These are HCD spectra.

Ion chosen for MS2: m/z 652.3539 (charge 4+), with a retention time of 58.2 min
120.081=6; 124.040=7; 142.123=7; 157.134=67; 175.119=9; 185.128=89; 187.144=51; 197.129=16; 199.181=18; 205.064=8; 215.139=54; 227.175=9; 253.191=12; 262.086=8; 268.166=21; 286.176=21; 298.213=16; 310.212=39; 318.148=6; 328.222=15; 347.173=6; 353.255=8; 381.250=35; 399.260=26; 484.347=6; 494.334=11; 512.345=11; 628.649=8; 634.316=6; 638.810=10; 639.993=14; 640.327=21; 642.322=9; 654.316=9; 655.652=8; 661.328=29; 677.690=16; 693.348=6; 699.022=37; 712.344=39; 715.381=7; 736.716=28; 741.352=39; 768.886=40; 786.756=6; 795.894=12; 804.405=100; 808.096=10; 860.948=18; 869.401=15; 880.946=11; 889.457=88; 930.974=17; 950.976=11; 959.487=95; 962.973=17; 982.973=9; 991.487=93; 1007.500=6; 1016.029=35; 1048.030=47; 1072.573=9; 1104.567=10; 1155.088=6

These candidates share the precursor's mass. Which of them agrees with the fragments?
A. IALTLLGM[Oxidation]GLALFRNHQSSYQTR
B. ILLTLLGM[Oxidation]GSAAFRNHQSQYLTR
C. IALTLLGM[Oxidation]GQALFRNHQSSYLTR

IALTLLGM[Oxidation]GLALFRNHQSSYQTR (A). b and y ions matched to peaks: 23 for A, 2 for B and 17 for C.

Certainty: very high
Ion assignments:
- Imm-F, 120.08
- a2, 157.13
- y1, 175.12
- b2, 185.13
- internal-LT-CO, 187.14
- internal-LT-H2O, 197.13
- internal-LL-CO, 199.18
- internal-GM[Oxidation], 205.06
- internal-LT, 215.14
- internal-LL, 227.18
- internal-GM[Oxidation]G, 262.09
- internal-ALT-H2O, 268.17
- internal-ALT, 286.18
- b3, 298.21
- internal-LTL-H2O, 310.21
- internal-LGM[Oxidation], 318.15
- internal-LTL, 328.22
- b4-H2O, 381.25
- b4, 399.26
- a5, 484.35
- b5-H2O, 494.33
- b5, 512.35
- y10 2+, 638.81
- y16 3+, 642.32
- y5, 654.32
- y17 3+, 661.33
- y18 3+, 699.02
- y11 2+, 712.34
- y19 3+, 736.72
- y6, 741.35
- y12 2+, 768.89
- y13-NH3 2+, 795.89
- y13 2+, 804.41
- y21 3+, 808.10
- y14 2+, 860.95
- y15-NH3 2+, 880.95
- y15 2+, 889.46
- y16-CH4SO 2+, 930.97
- y17-CH4SO 2+, 959.49
- y16 2+, 962.97
- y17-NH3 2+, 982.97
- y17 2+, 991.49
- y18-CH4SO 2+, 1016.03
- y18 2+, 1048.03
- y19-CH4SO 2+, 1072.57
- y19 2+, 1104.57
- y20 2+, 1155.09